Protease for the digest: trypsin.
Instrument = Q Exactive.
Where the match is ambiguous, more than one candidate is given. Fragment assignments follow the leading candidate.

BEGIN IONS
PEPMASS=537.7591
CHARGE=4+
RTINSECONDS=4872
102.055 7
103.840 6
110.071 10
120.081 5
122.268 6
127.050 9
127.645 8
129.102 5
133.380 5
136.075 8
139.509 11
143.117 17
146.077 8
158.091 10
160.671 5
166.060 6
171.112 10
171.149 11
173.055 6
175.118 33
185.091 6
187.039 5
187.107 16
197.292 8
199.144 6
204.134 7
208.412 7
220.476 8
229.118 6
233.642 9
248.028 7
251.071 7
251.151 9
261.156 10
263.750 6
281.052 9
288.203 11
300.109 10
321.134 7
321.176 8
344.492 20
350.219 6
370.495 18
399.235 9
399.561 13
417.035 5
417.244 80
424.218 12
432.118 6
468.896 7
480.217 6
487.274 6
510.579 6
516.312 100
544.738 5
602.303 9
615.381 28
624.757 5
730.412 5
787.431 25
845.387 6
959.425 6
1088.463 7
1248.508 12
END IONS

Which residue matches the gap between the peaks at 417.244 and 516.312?
The residue matching the gap of 99.068 is valine (V), residue mass 99.068.

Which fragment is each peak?
y(4) (516.312) | y(3) (417.244) | y(1) (175.118) | y(5) (615.381) | y(7) (787.431) | internal-GI-CO (143.117) | b(11) (1248.508) | y(2) (288.203) | internal-VV-CO (171.149) | y(1)-NH3 (158.091) | internal-GI (171.112) | imm H (110.071) | y(3)-H2O (399.235) | b(2) (251.151) | b(5) (602.303) | b(9) (1088.463) | imm E (102.055) | b(7) (845.387) | b(3) (350.219) | b(8) (959.425) | internal-VE (229.118) | internal-GD (173.055) | b(4) (487.274) | internal-VV (199.144) | b(8)(2+) (480.217) | b(11)(2+) (624.757) | y(6) (730.412) | b(9)(2+) (544.738)

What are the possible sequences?
LHVHDENNECGIGDVVEIR (prob. 0.99)

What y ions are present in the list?
y1, y2, y3, y4, y5, y6 and y7.

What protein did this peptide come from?
Small ribosomal subunit protein uS17 (rpsQ, P0AG65, Escherichia coli), residues 44 to 62.

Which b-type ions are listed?
b2, b3, b4, b5, b7, b8, b9 and b11.